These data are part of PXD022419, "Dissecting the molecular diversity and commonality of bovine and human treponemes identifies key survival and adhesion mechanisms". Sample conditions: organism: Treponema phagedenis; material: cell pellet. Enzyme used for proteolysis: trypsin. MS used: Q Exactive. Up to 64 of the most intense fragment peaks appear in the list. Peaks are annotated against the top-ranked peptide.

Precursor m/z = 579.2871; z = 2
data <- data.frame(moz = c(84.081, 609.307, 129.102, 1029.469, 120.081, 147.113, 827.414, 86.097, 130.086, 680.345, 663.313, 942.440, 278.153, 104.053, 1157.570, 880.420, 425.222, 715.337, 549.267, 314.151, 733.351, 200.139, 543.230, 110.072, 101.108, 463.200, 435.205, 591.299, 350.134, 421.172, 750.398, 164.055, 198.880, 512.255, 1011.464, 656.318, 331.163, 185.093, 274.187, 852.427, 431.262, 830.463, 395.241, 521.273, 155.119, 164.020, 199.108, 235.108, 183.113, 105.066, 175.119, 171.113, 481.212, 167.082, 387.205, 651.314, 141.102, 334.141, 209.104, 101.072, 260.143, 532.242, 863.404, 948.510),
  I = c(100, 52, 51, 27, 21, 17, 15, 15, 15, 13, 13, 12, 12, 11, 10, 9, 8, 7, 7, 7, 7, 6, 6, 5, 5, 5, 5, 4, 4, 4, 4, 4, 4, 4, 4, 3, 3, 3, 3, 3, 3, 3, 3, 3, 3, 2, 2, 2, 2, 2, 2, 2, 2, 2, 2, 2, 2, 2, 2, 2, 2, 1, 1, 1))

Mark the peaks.
Imm-K-NH3	84.081
y5	609.307
y1-H2O	129.102
y9	1029.469
Imm-F	120.081
y1	147.113
y7	827.414
y1-NH3	130.086
y6	680.345
y6-NH3	663.313
y8	942.440
y2	278.153
Imm-M	104.053
prec	1157.570
b8	880.420
y3	425.222
b7-H2O	715.337
b5	549.267
b7	733.351
a1	101.108
internal PSFM	463.200
y5-H2O	591.299
internal SDF	350.134
internal SDFA	421.172
y4	512.255
b9	1011.464
b3	331.163
internal PS	185.093
a8	852.427
a5	521.273
b2-NH3	199.108
internal SF	235.108
internal PS-H2O	167.082
internal DFA	334.141
y2-H2O	260.143
b5-NH3	532.242

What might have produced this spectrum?
KSDFAPSFMK
Estimated confidence: confident
Runners-up: n/a

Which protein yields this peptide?
Dipeptidase (TPHV1_60001, A0A0B7GWY2, Treponema phagedenis), residues 184 to 193.

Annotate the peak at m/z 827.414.
m/z 827.414, ion y7, the last 7 residues (FAPSFMK), charge 1+.

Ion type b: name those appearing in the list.
b3, b5, b7, b8 and b9.